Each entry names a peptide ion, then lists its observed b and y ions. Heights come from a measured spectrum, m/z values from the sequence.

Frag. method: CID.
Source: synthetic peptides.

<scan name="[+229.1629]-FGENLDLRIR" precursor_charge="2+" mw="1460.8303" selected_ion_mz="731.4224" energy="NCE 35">
<Mz>288.203 377.239 393.253 434.260 444.304 543.307 557.388 563.303 587.825 644.367 672.415 677.346 785.499 790.430 899.542 905.457 1018.541 1085.606 1174.642 1287.726</Mz>
<I>0.040 0.060 0.130 0.020 0.020 0.020 0.820 0.180 0.060 0.170 0.050 0.110 0.020 0.050 0.080 1.000 0.050 0.030 0.040 0.080</I>
<assignment>"y2+" "b1+" "y6++" "b2+" "y3+" "y9++" "y4+" "b3+" "b8++" "b9++" "y5+" "b4+" "y6+" "b5+" "y7+" "b6+" "b7+" "y9+" "b8+" "b9+"</assignment>
</scan>

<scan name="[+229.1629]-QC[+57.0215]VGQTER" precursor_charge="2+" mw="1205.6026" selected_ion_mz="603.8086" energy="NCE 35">
<Mz>175.119 267.138 304.162 345.182 358.229 405.209 425.198 518.259 533.268 617.328 674.349 689.358 802.408 849.388 903.456 1032.498</Mz>
<I>0.190 0.010 0.090 0.030 0.430 0.080 0.020 0.520 0.090 0.540 0.300 0.200 0.740 0.860 0.370 1.000</I>
<assignment>"y1+" "y4++" "y2+" "y6++" "b1+" "y3+" "y7++" "b2+" "y4+" "b3+" "b4+" "y6+" "b5+" "y7+" "b6+" "b7+"</assignment>
</scan>

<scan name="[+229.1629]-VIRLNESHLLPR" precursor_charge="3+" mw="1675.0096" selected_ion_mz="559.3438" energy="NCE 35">
<Mz>175.119 272.172 299.716 318.203 329.239 356.258 361.719 385.256 413.279 426.240 442.323 477.800 483.262 498.340 521.316 539.804 589.846 598.424 617.854 635.399 646.388 674.396 702.930 711.508 722.431 751.456 825.551 851.473 954.593 965.516 1041.625 1078.600 1178.684</Mz>
<I>0.100 0.130 0.090 0.080 0.100 0.010 0.040 0.160 0.120 0.030 0.130 0.350 0.030 0.240 0.170 0.520 0.460 0.040 0.030 0.160 1.000 0.090 0.980 0.040 0.280 0.220 0.010 0.040 0.020 0.030 0.010 0.040 0.010</I>
<assignment>"y1+" "y2+" "b3++" "y5++" "b1+" "b4++" "y6++" "y3+" "b5++" "y7++" "b2+" "b6++" "y8++" "y4+" "b7++" "y9++" "b8++" "b3+" "y10++" "y5+" "b9++" "y11++" "b10++" "b4+" "y6+" "b11++" "b5+" "y7+" "b6+" "y8+" "b7+" "y9+" "b8+"</assignment>
</scan>

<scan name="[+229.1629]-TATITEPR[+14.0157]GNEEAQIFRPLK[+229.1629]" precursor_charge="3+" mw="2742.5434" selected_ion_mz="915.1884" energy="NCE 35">
<Mz>331.218 376.276 402.255 489.360 501.837 503.303 557.327 565.866 585.838 586.413 601.385 616.387 665.906 707.380 717.434 742.514 771.902 787.449 807.420 815.959 846.477 871.450 889.582 901.018 949.544 1001.526 1002.666 1064.589 1079.576 1113.646 1121.131 1130.725 1170.668 1171.655 1184.645 1201.762 1207.174 1284.711 1330.804 1413.754 1542.796 1630.911</Mz>
<I>0.020 0.030 0.030 0.010 0.020 0.040 0.020 0.010 0.020 0.080 0.090 0.060 0.040 0.030 0.050 0.060 0.070 0.020 0.040 0.090 0.360 0.070 0.030 0.130 1.000 0.020 0.020 0.030 0.060 0.030 0.030 0.010 0.020 0.070 0.030 0.060 0.090 0.050 0.030 0.020 0.020 0.020</I>
<assignment>"b1+" "y1+" "b2+" "y2+" "y6++" "b3+" "b8++" "y7++" "b9++" "y3+" "y8++" "b4+" "y9++" "b11++" "b5+" "y4+" "b12++" "y11++" "b13++" "y12++" "b6+" "b14++" "y5+" "y13++" "y14++" "b16++" "y6+" "y16++" "b17++" "b8+" "y17++" "y7+" "b9+" "y18++" "b19++" "y8+" "y19++" "b10+" "y9+" "b11+" "b12+" "y12+"</assignment>
</scan>

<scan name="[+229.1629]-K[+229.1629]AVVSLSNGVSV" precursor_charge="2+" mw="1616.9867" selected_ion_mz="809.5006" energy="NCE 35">
<Mz>528.863 572.379 587.428 629.400 658.465 707.445 750.961 757.534 762.399 856.602 943.634 1056.718 1143.750 1257.793</Mz>
<I>0.060 0.060 0.020 0.140 0.780 1.000 0.270 0.040 0.010 0.080 0.030 0.050 0.040 0.010</I>
<assignment>"b6++" "b7++" "b1+" "b8++" "b2+" "b10++" "b11++" "b3+" "y8+" "b4+" "b5+" "b6+" "b7+" "b8+"</assignment>
</scan>

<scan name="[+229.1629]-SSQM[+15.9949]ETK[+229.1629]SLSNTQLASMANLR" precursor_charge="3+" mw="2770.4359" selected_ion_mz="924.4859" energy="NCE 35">
<Mz>691.356 762.393 875.477 948.990 982.543 1005.533 1041.051 1184.612 1305.658</Mz>
<I>0.333 0.667 0.333 0.333 1.000 0.333 0.333 0.333 0.333</I>
<assignment>"y6+" "y7+" "y8+" "b13++" "y16++" "b14++" "b15++" "y19++" "y12+"</assignment>
</scan>

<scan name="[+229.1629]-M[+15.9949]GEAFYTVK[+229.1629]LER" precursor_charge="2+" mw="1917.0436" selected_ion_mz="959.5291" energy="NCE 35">
<Mz>304.162 377.206 417.246 434.227 563.270 634.307 678.398 742.919 751.410 771.430 774.503 781.375 807.952 872.473 873.572 944.439 974.620 1045.486 1137.683 1144.555 1284.751 1355.788 1484.831 1501.812 1541.853 1614.897 1743.939</Mz>
<I>0.057 0.245 0.094 0.076 0.509 0.113 0.434 0.019 0.057 0.113 0.358 0.358 0.113 0.566 0.358 0.208 0.264 0.076 0.340 0.076 0.396 1.000 0.076 0.094 0.415 0.038 0.604</I>
<assignment>"y2+" "b1+" "y3+" "b2+" "b3+" "b4+" "y9++" "y10++" "b9++" "y11++" "y4+" "b5+" "b10++" "b11++" "y5+" "b6+" "y6+" "b7+" "y7+" "b8+" "y8+" "y9+" "y10+" "b9+" "y11+" "b10+" "b11+"</assignment>
</scan>

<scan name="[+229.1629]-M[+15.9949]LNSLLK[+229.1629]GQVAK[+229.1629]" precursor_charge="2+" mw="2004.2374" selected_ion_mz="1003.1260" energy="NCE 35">
<Mz>376.276 377.206 447.313 490.290 544.863 546.381 601.405 604.333 637.899 657.947 666.410 674.440 691.365 701.463 730.439 731.461 758.485 779.973 804.449 815.492 917.533 1088.719 1201.803 1274.791 1314.887 1331.812 1401.919 1459.871 1515.962 1558.939 1629.046 1629.976</Mz>
<I>0.560 0.120 0.510 0.060 0.050 0.190 0.080 0.050 0.030 0.080 0.010 0.150 0.070 0.100 0.180 1.000 0.100 0.080 0.140 0.600 0.380 0.520 0.430 0.530 0.180 0.030 0.240 0.160 0.220 0.290 0.180 0.350</I>
<assignment>"y1+" "b1+" "y2+" "b2+" "y6++" "y3+" "y7++" "b3+" "b7++" "y8++" "b8++" "y4+" "b4+" "y9++" "b9++" "y5+" "y10++" "b10++" "b5+" "b11++" "b6+" "y6+" "y7+" "b7+" "y8+" "b8+" "y9+" "b9+" "y10+" "b10+" "y11+" "b11+"</assignment>
</scan>

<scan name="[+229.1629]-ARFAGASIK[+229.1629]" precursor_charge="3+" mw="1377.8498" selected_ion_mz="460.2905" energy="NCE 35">
<Mz>188.642 229.158 245.184 288.700 301.207 302.692 324.218 338.211 352.729 366.721 376.276 388.247 402.240 445.756 489.360 502.298 539.832 576.392 604.377 647.429 675.414 704.450 732.435 775.488 803.473 890.505 922.556 1003.589</Mz>
<I>0.020 0.220 0.040 0.060 0.040 0.070 0.050 0.070 0.040 0.110 1.000 0.200 0.140 0.220 0.440 0.180 0.020 0.570 0.200 0.110 0.020 0.130 0.020 0.080 0.040 0.040 0.040 0.050</I>
<assignment>"y1++" "b2++" "y2++" "y3++" "b1+" "b3++" "y4++" "b4++" "y5++" "b5++" "y1+" "y6++" "b6++" "b7++" "y2+" "b8++" "y8++" "y3+" "b3+" "y4+" "b4+" "y5+" "b5+" "y6+" "b6+" "b7+" "y7+" "b8+"</assignment>
</scan>

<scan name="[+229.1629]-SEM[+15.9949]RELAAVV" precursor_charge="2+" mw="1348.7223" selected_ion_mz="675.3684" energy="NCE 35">
<Mz>446.245 531.776 567.295 616.829</Mz>
<I>0.125 0.125 0.625 1.000</I>
<assignment>"b2+" "b7++" "b8++" "b9++"</assignment>
</scan>

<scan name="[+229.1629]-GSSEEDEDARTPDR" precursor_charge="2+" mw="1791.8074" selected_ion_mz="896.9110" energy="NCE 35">
<Mz>287.192 374.224 387.199 461.256 488.246 590.298 644.347 653.291 703.815 715.385 719.341 752.342 753.819 809.855 830.411 834.368 959.454 963.410 1074.481 1078.437 1149.474 1203.524 1305.576 1406.623 1618.703</Mz>
<I>0.010 0.020 0.030 0.010 0.040 0.110 0.010 0.080 0.010 0.220 0.130 0.020 0.020 0.960 0.080 0.740 0.150 0.150 0.050 1.000 0.040 0.020 0.060 0.020 0.470</I>
<assignment>"b1+" "b2+" "y3+" "b3+" "y4+" "b4+" "y5+" "b10++" "b11++" "y6+" "b5+" "b12++" "y13++" "b13++" "y7+" "b6+" "y8+" "b7+" "y9+" "b8+" "b9+" "y10+" "b10+" "b11+" "b13+"</assignment>
</scan>

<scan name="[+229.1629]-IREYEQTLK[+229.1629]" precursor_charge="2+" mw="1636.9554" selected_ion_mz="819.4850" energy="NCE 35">
<Mz>343.254 376.276 489.360 499.355 575.309 590.407 628.398 631.851 648.361 718.466 791.461 847.509 920.504 1010.572 1048.562 1139.615 1149.610 1262.694 1295.716</Mz>
<I>0.051 0.718 0.179 0.128 0.051 0.205 0.154 0.077 0.154 0.615 1.000 0.077 0.718 0.231 0.128 0.256 0.103 0.333 0.051</I>
<assignment>"b1+" "y1+" "y2+" "b2+" "b7++" "y3+" "b3+" "b8++" "y8++" "y4+" "b4+" "y5+" "b5+" "y6+" "b6+" "y7+" "b7+" "b8+" "y8+"</assignment>
</scan>

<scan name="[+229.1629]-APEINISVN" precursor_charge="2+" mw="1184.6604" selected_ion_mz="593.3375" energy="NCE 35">
<Mz>319.161 527.303 640.387 754.430 867.514 954.546 1053.614</Mz>
<I>0.250 1.000 0.125 0.375 0.875 0.250 0.375</I>
<assignment>"y3+" "b3+" "b4+" "b5+" "b6+" "b7+" "b8+"</assignment>
</scan>

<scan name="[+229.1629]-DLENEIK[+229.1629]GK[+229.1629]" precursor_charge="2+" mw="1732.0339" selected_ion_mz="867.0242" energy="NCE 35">
<Mz>345.197 376.276 433.297 452.323 458.281 516.845 573.866 587.324 638.387 650.879 679.390 694.929 701.367 790.555 830.409 903.639 943.493 1032.682 1146.725 1275.767 1300.751 1357.773 1388.851</Mz>
<I>0.170 0.080 0.170 0.090 0.070 0.030 0.210 0.190 0.040 0.110 0.040 1.000 0.110 0.530 0.280 0.280 0.150 0.070 0.280 0.090 0.160 0.060 0.150</I>
<assignment>"b1+" "y1+" "y2+" "y4++" "b2+" "y5++" "y6++" "b3+" "y7++" "b7++" "b8++" "y8++" "b4+" "y3+" "b5+" "y4+" "b6+" "y5+" "y6+" "y7+" "b7+" "b8+" "y8+"</assignment>
</scan>